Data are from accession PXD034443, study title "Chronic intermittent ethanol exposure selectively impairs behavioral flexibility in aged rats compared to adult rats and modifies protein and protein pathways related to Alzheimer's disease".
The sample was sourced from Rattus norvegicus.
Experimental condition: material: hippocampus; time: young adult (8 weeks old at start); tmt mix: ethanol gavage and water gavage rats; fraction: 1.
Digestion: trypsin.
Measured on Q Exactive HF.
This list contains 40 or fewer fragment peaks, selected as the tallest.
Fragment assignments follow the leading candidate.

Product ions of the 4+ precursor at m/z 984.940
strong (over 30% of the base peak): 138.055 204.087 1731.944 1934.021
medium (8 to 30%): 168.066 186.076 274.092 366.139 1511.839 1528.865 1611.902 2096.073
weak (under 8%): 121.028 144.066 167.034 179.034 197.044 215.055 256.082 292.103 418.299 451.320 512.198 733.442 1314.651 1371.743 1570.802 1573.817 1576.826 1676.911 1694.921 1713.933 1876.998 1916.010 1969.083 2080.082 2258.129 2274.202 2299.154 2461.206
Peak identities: 138.055: oxonium HexNAc fragment; 144.066: oxonium HexNAc fragment; 168.066: oxonium HexNAc-2H2O; 186.076: oxonium HexNAc-H2O; 204.087: oxonium HexNAc; 274.092: oxonium NeuAc-H2O; 292.103: oxonium NeuAc; 366.139: oxonium HexHexNAc; 418.299: b1; 451.320: y1; 733.442: b4; 1528.865: Y0; 1731.944: Y1
Potential peptides:
- [+304.2071]-LSVEC[+57.0215]ANK[+304.2071] carrying about 2408 Da of N-glycan of unsettled composition - 0.90